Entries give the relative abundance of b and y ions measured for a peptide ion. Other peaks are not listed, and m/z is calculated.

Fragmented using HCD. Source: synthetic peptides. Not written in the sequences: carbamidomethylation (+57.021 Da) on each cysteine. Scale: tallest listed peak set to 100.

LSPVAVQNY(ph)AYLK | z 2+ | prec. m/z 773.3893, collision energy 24
147.113 2 y1
201.123 2 b2
260.197 2 y2
397.245 3 b4
423.260 1 y3
468.282 4 b5
567.350 5 b6
575.271 1 y9²⁺
673.331 100 y11²⁺
695.409 1 b7
716.847 9 y12²⁺
737.327 1 y5
851.370 4 y6
979.428 6 y7
1078.497 11 y8
1149.534 15 y9
1248.602 2 y10
1286.582 1 b11
1345.655 3 y11

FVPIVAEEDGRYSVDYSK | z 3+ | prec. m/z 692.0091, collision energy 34
147.113 38 y1
199.108 5 y3²⁺
234.145 45 y2
247.144 16 b2
397.208 42 y3
512.235 12 y4
537.764 23 y9²⁺
595.278 4 y10²⁺
659.799 11 y11²⁺
698.336 6 y6
724.320 20 y12²⁺
759.839 55 y13²⁺
809.373 100 y14²⁺
865.915 23 y15²⁺
914.442 32 y16²⁺
1074.521 16 y9
1189.548 8 y10
1318.591 8 y11
1447.634 7 y12
1518.671 14 y13
1617.739 6 y14

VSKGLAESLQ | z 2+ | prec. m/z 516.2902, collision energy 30
147.076 100 y1
187.108 4 b2
260.160 14 y2
343.198 1 b7²⁺
347.193 4 y3
386.714 4 b8²⁺
476.235 2 y4
485.308 6 b5
547.272 4 y5
556.345 6 b6
685.388 9 b7
772.420 17 b8
845.473 5 y8
885.504 17 b9
932.505 8 y9

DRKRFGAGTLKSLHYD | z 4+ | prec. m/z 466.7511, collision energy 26
134.045 3 y1
297.108 16 y2
381.693 3 y6²⁺
434.167 3 y3
495.267 13 b9²⁺
523.299 100 b14³⁺
551.809 29 b10²⁺
634.283 16 y5
762.378 3 y6

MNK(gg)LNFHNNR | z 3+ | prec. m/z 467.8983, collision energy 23
175.119 3 y1
246.091 10 b2
270.635 3 y4²⁺
289.162 2 y2
344.170 4 y5²⁺
401.191 12 y6²⁺
403.205 11 y3
457.733 28 y7²⁺
488.229 4 b3
500.245 2 b7²⁺
540.264 8 y4
578.802 67 y8²⁺
601.313 2 b4
635.824 100 y9²⁺
687.332 3 y5
715.356 2 b5
801.375 5 y6
914.459 3 y7

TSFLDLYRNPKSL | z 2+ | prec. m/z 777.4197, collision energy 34
189.087 51 b2
219.134 10 y2
336.155 40 b3
347.229 8 y3
444.282 26 y4
449.239 10 b4
564.266 14 b5
609.846 10 y10²⁺
683.380 9 y11²⁺
711.872 29 b12²⁺
714.426 30 y6
726.896 8 y12²⁺
877.489 53 y7
990.573 57 y8
996.515 17 b8
1105.600 100 y9
1110.558 51 b9
1218.684 57 y10
1335.706 9 b11
1365.753 10 y11

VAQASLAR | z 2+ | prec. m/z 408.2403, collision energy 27
171.113 38 b2
175.119 9 y1
223.640 6 y4²⁺
246.156 19 y2
299.171 17 b3
323.188 12 y6²⁺
358.706 8 y7²⁺
359.240 9 y3
370.208 3 b4
446.272 45 y4
517.309 100 y5
645.368 96 y6
716.405 49 y7

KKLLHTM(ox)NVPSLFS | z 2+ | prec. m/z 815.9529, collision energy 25
253.118 16 y2
257.197 3 b2
366.202 2 y3
370.281 4 b3
483.365 6 b4
541.313 16 b9²⁺
550.287 58 y5
589.839 8 b10²⁺
620.424 9 b5
633.355 18 b11²⁺
689.897 79 b12²⁺
721.472 3 b6
751.905 2 y13²⁺
763.432 100 b13²⁺
868.507 2 b7
982.550 4 b8
1011.482 2 y9
1081.619 51 b9
1148.541 4 y10
1261.625 1 y11
1265.703 2 b11
1378.787 6 b12

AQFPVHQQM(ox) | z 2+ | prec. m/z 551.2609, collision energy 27
166.053 19 y1
200.103 100 b2
294.112 2 y2
347.171 18 b3
378.179 8 y6²⁺
422.170 3 y3
451.713 19 y7²⁺
559.229 21 y4
658.298 4 y5
680.352 2 b6
755.350 88 y6
808.410 2 b7
902.419 80 y7
936.469 7 b8

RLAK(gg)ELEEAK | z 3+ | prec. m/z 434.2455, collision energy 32
147.113 42 y1
218.150 81 y2
270.192 20 b2
292.187 8 b4²⁺
295.163 4 y5²⁺
341.230 72 b3
347.193 31 y3
356.709 4 b5²⁺
413.251 2 b6²⁺
476.235 82 y4
583.367 8 b4
589.319 100 y5
712.410 22 b5
718.362 59 y6
825.494 3 b6

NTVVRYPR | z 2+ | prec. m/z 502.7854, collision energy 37
175.119 71 y1
216.098 100 b2
272.172 46 y2
296.172 7 y4²⁺
315.166 29 b3
345.706 12 y5²⁺
395.240 27 y6²⁺
414.235 7 b4
435.235 66 y3
445.764 29 y7²⁺
570.336 44 b5
591.336 10 y4
690.405 20 y5
733.399 15 b6
789.473 15 y6
830.452 17 b7